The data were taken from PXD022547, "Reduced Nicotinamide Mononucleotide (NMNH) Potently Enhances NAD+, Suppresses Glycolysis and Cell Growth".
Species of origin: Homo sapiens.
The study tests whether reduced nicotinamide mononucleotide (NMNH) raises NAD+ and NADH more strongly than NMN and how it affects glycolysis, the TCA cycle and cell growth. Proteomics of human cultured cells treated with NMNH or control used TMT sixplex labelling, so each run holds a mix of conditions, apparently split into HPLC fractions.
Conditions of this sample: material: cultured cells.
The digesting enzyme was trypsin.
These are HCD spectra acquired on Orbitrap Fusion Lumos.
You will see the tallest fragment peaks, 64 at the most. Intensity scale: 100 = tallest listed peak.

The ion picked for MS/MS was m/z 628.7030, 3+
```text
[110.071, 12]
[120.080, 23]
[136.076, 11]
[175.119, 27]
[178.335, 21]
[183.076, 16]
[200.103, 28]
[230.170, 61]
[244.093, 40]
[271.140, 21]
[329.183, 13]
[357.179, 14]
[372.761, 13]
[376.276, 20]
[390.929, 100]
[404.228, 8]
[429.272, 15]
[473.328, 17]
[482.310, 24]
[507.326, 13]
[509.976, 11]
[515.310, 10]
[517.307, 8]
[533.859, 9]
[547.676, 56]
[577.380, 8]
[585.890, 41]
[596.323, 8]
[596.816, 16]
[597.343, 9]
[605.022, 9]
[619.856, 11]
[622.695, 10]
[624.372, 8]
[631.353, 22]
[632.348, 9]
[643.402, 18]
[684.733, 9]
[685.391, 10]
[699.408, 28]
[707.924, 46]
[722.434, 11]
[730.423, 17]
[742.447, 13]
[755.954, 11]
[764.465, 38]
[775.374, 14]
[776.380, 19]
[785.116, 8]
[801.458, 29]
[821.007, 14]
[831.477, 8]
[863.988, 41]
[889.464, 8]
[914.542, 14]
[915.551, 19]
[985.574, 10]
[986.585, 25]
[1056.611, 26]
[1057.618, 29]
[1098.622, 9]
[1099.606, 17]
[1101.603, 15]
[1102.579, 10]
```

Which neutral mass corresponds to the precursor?
A neutral mass of 1883.087 Da follows from (m/z − 1.00728) × 3.

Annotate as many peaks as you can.
cleaved tag at 230.170, b3 at 244.093, a4 at 329.183, b4 at 357.179, y1 at 376.276, y2 at 473.328, y5-NH3^2+ at 533.859, y10^3+ at 547.676, y6-NH3^2+ at 577.380, y6^2+ at 585.890, y12^3+ at 605.022, precursor-H2O^3+ at 622.695, y7^2+ at 643.402, y8-NH3^2+ at 699.408, y8^2+ at 707.924, y9-NH3^2+ at 755.954, y9^2+ at 764.465, y10^2+ at 821.007

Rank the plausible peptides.
1. AGDLLEDSPK[TMT6plex]RPK[TMT6plex] 99%